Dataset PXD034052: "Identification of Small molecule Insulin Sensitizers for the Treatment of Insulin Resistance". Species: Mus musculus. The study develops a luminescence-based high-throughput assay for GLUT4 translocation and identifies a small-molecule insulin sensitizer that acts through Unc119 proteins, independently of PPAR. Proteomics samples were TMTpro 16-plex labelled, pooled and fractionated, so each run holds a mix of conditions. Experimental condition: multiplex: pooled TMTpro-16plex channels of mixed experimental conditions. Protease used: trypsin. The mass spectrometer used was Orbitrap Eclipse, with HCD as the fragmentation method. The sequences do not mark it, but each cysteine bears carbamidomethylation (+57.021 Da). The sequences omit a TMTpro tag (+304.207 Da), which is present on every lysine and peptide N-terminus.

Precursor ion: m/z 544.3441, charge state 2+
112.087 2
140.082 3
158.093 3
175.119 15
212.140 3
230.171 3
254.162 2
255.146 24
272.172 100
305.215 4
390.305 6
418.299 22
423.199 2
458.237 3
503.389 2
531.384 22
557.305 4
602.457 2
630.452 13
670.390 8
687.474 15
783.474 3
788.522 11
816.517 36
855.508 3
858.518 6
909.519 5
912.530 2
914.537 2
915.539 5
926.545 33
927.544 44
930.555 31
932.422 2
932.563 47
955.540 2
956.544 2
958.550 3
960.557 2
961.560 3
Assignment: LLVGEPR, 0.99
Modified residues: only the fixed ones
Elemental formula: C43[13C]7H87N11[15N]2O13
Calculated monoisotopic mass: 1086.6722 Da
Precursor error: +1.3 ppm
Explained intensity: 59%
Backbone bonds with an ion: 6 of 6
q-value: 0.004
Protein match: Mitochondrial Rho GTPase 1 (Rhot1, Q8BG51)
Organism: Mus musculus
Precursor neutral mass: 1086.674 Da
Cleavage: one end was not made by the enzyme
Fragment assignments: 112.087 R-NH3 immonium | 158.093 y1-NH3 | 175.119 y1 | 254.162 y2-H2O | 255.146 y2-NH3 | 272.172 y2 | 305.215 whole tag | 390.305 a1 | 418.299 b1 | 458.237 y4 | 503.389 a2 | 531.384 b2 | 557.305 y5 | 602.457 a3 | 630.452 b3 | 670.390 y6 | 687.474 b4 | 788.522 a5 | 816.517 b5